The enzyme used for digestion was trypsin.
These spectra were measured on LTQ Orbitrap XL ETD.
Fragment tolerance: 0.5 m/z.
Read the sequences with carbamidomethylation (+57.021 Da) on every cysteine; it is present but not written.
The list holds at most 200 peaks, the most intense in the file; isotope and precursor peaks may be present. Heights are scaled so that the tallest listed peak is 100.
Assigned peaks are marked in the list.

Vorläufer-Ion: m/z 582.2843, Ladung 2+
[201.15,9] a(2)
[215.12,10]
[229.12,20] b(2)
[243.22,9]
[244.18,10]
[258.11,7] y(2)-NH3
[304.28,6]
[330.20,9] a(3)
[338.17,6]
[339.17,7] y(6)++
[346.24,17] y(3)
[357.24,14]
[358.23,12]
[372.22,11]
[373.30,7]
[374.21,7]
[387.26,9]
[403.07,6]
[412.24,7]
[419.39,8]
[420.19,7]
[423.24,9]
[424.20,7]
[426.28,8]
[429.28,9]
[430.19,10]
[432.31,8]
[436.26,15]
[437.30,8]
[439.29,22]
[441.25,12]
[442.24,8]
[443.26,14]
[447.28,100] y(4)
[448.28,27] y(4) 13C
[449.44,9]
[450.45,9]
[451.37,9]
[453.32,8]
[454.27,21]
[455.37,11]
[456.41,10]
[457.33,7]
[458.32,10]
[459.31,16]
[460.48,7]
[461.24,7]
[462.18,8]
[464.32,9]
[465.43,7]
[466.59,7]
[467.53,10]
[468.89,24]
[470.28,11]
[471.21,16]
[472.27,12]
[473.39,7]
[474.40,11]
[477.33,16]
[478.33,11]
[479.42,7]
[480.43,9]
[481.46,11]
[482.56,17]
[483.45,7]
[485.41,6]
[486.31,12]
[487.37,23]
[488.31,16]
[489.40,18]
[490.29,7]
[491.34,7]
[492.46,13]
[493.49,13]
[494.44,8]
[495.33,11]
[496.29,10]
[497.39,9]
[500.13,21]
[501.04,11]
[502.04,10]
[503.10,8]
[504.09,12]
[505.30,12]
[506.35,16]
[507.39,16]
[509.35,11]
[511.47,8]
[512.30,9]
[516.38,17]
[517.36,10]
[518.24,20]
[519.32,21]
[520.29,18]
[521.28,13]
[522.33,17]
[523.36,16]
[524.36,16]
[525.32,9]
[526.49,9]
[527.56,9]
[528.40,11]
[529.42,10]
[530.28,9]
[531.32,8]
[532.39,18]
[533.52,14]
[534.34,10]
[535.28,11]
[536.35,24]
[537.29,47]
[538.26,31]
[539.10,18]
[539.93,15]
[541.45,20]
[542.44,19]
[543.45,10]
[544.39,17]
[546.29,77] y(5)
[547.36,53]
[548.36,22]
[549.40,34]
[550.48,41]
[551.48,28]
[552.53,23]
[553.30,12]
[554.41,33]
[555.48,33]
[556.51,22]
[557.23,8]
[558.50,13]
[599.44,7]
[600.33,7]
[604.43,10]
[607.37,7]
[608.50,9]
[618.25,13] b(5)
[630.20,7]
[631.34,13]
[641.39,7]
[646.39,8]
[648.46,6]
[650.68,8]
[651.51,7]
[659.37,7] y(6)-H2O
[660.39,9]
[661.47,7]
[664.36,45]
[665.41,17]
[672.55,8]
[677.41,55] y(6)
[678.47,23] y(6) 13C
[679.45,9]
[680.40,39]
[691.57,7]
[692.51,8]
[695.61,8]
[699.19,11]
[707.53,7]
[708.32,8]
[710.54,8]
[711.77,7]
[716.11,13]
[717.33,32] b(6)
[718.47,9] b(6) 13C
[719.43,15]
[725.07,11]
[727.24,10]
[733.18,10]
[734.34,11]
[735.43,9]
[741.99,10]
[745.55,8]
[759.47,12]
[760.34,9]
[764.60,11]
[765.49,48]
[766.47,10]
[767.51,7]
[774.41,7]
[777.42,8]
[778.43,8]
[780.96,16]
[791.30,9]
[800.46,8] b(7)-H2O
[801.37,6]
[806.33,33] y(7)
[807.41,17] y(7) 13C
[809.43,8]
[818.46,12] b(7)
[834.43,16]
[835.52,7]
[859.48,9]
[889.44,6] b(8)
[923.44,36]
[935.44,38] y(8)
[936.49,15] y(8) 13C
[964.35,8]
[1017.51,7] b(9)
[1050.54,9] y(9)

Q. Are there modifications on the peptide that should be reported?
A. No.

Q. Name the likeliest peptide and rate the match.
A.
1. LDEEMVTAQK (prob. 99%)

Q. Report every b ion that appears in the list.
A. b2, b5, b6, b7, b8 and b9.

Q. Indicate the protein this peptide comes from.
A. Nucleoporin (TCDM_06816, V5DBS9), residues 1044 to 1053.

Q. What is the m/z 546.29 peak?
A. It is y(5) at m/z 546.29: the last 5 residues (VTAQK), charge 1+.